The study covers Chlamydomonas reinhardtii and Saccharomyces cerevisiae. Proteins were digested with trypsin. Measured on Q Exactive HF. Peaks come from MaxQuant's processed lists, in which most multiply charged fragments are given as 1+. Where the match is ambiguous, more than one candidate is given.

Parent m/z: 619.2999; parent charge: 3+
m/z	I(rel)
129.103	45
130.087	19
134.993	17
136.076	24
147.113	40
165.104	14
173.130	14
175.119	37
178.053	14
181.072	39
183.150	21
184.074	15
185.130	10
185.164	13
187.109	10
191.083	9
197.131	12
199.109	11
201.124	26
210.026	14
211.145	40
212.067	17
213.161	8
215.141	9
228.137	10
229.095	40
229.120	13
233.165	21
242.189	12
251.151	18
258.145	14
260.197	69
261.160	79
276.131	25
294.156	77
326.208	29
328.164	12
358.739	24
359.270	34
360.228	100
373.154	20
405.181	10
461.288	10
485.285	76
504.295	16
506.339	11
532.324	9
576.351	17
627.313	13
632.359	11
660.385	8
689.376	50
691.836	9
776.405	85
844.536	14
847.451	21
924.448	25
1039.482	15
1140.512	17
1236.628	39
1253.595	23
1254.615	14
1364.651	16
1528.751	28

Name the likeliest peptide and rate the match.
* NNVFQLTDFTERDEK, almost certain

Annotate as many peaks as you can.
y1-H2O (129.103), y1-NH3 (130.087), y1 (147.113), b2-NH3 (212.067), b2 (229.095), y2-H2O (258.145), b3 (328.164), y10++ (627.313), y7 (924.448), y8 (1039.482), y9 (1140.512), y10 (1253.595), y11-NH3 (1364.651), y12 (1528.751)

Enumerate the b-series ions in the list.
b2 and b3.

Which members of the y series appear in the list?
y1, y7, y8, y9, y10 and y12.

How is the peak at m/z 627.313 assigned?
m/z 627.313 is labelled y10++, which refers to the last 10 residues (LTDFTERDEK), charge 2+.